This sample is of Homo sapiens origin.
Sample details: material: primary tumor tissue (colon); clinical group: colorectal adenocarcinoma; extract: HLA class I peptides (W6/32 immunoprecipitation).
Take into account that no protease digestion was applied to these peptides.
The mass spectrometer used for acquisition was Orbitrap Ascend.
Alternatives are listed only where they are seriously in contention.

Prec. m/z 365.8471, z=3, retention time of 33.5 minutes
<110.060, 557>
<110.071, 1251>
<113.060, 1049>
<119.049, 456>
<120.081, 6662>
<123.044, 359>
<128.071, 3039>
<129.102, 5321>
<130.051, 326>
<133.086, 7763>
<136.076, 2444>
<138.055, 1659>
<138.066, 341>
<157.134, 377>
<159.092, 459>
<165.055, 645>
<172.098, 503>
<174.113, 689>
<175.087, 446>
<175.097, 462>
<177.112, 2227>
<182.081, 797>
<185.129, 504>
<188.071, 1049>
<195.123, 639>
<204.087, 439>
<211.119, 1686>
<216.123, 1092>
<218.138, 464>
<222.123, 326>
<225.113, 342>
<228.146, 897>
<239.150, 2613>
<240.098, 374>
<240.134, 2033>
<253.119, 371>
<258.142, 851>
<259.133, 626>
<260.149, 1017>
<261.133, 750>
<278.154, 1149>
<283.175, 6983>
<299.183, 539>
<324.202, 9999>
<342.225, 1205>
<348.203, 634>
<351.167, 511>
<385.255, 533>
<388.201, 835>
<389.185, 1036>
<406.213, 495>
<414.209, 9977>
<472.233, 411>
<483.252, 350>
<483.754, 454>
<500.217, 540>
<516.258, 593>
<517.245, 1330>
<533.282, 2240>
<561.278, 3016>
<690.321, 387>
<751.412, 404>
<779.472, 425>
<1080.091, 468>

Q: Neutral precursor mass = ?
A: Evaluating 3 × (m/z − 1.00728) gives 1094.519 Da.

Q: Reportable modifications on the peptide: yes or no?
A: No, there is none to report.

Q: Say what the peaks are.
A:
y2 +KM 278.154
y3 +Q 406.213
b2 +AR 228.146
b3 +A 299.183
b4 +D 414.209
b5 +F 561.278
b6 +E 690.321
y3-H2O 388.201
y3-NH3 389.185
y4-H2O 517.245
b2-NH3 211.119
a5 533.282
imm F 120.081

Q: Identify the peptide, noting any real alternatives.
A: ARADFEQKM
Assignment confidence: very strong, 99%

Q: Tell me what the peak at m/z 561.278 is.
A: Ion: b5. m/z: 561.278. Corresponds to the first 5 residues (ARADF), charge 1+.